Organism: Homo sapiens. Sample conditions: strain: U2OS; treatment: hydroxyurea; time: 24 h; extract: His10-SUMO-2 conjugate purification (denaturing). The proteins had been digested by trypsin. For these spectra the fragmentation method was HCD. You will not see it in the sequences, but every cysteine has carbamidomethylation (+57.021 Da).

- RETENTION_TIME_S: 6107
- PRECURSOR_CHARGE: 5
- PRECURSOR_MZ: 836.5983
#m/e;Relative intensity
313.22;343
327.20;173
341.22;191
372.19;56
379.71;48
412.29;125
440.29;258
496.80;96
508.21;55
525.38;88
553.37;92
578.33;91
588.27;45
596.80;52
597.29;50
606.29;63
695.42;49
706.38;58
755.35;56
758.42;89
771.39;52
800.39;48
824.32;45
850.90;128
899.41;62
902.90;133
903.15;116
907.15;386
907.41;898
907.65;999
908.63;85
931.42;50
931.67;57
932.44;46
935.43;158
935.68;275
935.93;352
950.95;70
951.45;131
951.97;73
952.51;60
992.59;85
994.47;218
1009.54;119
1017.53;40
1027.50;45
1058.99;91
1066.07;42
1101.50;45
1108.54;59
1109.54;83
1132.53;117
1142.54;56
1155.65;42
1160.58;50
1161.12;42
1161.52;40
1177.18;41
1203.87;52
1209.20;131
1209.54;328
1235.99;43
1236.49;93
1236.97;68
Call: LGGIVLPNDGQCHLENNMYTMSHYYDYPSIAHLVQK with an M+1 precursor
Assignment confidence: weak
Other candidates: n/a
Measured neutral mass: 4177.955 Da (M+1 peak)
Peak assignments: {"313.22": "a4", "341.22": "b4", "412.29": "a5", "440.29": "b5", "496.80": "y9++", "525.38": "a6", "553.37": "b6", "578.33": "y10++", "695.42": "y6", "992.59": "y9", "1108.54": "y18++", "1155.65": "y10", "1209.20": "y30+++", "1209.54": "y30+++ 13C"}